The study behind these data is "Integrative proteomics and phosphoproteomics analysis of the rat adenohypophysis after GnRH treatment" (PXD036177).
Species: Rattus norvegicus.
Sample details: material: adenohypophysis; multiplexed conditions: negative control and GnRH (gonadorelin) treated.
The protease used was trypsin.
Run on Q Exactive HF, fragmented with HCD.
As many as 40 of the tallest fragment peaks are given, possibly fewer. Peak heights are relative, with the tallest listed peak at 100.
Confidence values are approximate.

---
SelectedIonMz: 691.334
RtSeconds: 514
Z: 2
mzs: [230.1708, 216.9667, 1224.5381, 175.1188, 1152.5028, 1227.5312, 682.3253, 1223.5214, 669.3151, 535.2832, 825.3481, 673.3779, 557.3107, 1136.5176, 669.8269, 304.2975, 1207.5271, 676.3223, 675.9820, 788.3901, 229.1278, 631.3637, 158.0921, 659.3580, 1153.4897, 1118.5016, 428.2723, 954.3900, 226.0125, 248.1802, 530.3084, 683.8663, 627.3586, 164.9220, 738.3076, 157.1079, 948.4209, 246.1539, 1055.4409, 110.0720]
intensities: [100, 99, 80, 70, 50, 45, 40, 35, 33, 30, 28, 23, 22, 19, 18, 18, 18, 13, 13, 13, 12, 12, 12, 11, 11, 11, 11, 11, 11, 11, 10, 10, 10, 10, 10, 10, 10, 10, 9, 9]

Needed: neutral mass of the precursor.
With 1.00728 as the proton mass, (m/z − 1.00728) × 2 = 1380.653 Da.

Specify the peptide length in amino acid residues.
Residues: 11.

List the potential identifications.
[+229.1629]-PTESGSC[+57.0215]STAR
Probability: 99%
Close rivals: n/a

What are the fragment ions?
{"y1-H2O": 157.11, "y1-NH3": 158.09, "y1": 175.12, "y2-NH3": 229.13, "whole tag": 230.17, "y2": 246.15, "b2": 428.27, "b3": 557.31, "precursor-H2O(2+)": 682.33, "y7": 738.31, "b6": 788.39, "y8": 825.35, "b7": 948.42, "y9": 954.39, "y10": 1055.44, "b9-H2O": 1118.50, "b9": 1136.52, "b10": 1207.53}

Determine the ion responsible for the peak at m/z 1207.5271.
Peak m/z 1207.5271 -> b10: the first 10 residues (PTESGSCSTA), charge 1+.

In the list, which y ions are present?
y1, y2, y7, y8, y9 and y10.

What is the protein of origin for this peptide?
WD repeat-containing protein 37 (Wdr37, A0ABK0LE87), residues 2 to 12.